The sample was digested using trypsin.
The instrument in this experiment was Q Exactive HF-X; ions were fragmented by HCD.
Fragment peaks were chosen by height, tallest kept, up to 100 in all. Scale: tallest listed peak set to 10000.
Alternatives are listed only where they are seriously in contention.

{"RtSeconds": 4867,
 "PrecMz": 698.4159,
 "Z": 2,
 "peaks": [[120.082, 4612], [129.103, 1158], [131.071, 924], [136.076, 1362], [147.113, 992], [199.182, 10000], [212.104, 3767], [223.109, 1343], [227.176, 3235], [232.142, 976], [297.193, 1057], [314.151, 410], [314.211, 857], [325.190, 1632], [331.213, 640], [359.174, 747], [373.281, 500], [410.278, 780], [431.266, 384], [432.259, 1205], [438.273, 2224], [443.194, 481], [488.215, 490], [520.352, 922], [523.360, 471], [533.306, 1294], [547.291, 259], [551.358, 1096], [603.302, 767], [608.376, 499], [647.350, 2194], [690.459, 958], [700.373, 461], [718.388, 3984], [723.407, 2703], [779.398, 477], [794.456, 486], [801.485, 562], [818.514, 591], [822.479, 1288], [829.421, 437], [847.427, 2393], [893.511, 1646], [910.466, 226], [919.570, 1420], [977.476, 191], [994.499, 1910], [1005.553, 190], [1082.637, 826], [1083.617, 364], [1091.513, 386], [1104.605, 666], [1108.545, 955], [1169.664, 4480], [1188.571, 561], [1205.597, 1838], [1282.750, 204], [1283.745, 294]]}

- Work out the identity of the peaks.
  y1 +K = 147.113 | y3 +LL = 373.281 | y4 +F = 520.352 | y6 +GL = 690.459 | y7 +Q = 818.514 | y8 +T = 919.570 | y9 +Y = 1082.637 | y10 +S = 1169.664 | y11 +I = 1282.750 | b2 +II = 227.176 | b3 +S = 314.211 | y1-18 = 129.103 | y7-17 = 801.485 | y9-17^2 = 533.306 | b9-18 = 1005.553 | a2 = 199.182 | internal GLFL = 431.266 | imm. F = 120.082 | imm. Y = 136.076 | y11 M+1 = 1283.745

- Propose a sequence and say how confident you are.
  IISYTQGLFLLK - high

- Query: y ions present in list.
  y1, y3, y4, y6, y7, y8, y9, y10 and y11.